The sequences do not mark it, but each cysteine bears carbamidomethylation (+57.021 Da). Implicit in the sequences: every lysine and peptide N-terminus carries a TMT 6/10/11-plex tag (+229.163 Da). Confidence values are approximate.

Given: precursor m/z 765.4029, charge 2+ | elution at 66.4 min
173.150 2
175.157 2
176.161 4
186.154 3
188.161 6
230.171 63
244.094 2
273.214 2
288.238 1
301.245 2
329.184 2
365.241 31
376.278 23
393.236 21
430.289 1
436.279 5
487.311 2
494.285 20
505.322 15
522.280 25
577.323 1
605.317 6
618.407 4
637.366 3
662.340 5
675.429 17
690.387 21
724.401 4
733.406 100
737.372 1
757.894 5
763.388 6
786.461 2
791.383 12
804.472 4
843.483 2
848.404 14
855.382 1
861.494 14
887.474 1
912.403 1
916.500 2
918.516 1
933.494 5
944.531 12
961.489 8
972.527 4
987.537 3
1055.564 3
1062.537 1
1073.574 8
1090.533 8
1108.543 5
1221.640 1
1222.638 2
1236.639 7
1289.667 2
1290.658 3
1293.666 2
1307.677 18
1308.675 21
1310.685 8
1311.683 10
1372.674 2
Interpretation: YEM(ox)GEGIEK, 99%
Calculated mass: 1528.7849 Da
Error: +4.2 ppm
Share of listed intensity explained: 71%
Bond coverage: 8 of 8
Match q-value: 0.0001
Taxon: Desulfitobacterium hafniense
Precursor neutral mass: 1528.791 Da
Explained peaks:
ion	m/z
whole tag	230.171
GEG internal	244.094
a1+	365.241
y1+	376.278
b1+	393.236
y2-H2O+	487.311
a2+	494.285
y2+	505.322
b2+	522.280
b3-CH4SO+	605.317
y3+	618.407
b4-CH4SO+	662.340
y4+	675.429
parent-CH4SO++	733.406
y5-H2O+	786.461
b5-CH4SO+	791.383
y5+	804.472
y6-H2O+	843.483
b6-CH4SO+	848.404
b5+	855.382
y6+	861.494
b6+	912.403
y7-CH4SO+	944.531
b7-CH4SO+	961.489
y8-CH4SO+	1073.574
b8-CH4SO+	1090.533

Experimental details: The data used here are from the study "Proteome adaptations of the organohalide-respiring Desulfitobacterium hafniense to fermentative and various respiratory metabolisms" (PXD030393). The sample was taken from Desulfitobacterium hafniense DCB-2. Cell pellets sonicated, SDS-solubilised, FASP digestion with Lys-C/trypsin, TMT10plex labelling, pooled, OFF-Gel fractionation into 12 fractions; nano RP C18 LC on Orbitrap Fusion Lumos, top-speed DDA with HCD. Recorded for this sample: strain: DCB-2; material: cells; extract: OFF-Gel peptide fraction; fraction: 01. Enzyme used for proteolysis: trypsin. The measurements used Orbitrap Fusion Lumos as the mass spectrometer and HCD for fragmentation.